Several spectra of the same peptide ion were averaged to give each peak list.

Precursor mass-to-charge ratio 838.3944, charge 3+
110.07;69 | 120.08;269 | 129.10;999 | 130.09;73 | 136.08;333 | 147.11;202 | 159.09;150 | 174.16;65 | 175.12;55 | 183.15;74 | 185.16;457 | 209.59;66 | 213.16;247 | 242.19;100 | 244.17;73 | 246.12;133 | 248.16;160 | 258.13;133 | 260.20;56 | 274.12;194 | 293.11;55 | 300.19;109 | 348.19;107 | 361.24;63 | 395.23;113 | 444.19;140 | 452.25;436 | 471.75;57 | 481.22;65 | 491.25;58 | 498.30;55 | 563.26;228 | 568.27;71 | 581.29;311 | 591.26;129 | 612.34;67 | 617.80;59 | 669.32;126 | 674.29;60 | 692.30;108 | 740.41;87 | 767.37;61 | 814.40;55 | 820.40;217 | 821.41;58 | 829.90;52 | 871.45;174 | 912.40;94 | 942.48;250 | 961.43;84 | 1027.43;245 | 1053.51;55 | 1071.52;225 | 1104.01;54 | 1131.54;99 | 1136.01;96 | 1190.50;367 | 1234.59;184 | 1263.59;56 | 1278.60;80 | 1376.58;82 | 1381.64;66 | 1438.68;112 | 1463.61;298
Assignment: IKGEGEAEM(+15.99)LGFYEAMQN(+0.98)HTIK (fairly confident, 85%)
Modified residues: oxidation on M9 and deamidation on N18
Molecular formula: C109H169N27O37S2
Calculated monoisotopic mass: 2512.1614 Da
Intensity explained: 27%
Bond coverage: 9 of 21
Ions assigned: y1-H2O at 129.10, immonium Y at 136.08, immonium F at 120.08, y1 at 147.11, b2 at 242.19, b11 at 1131.54, b9 at 961.43, b12 at 1278.60, y1-NH3 at 130.09, immonium H at 110.07, b9²⁺ at 481.22, y3 at 361.24, y2 at 260.20, b8 at 814.40, y4 at 498.30

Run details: Source organism: Escherichia coli. Fragmented by HCD.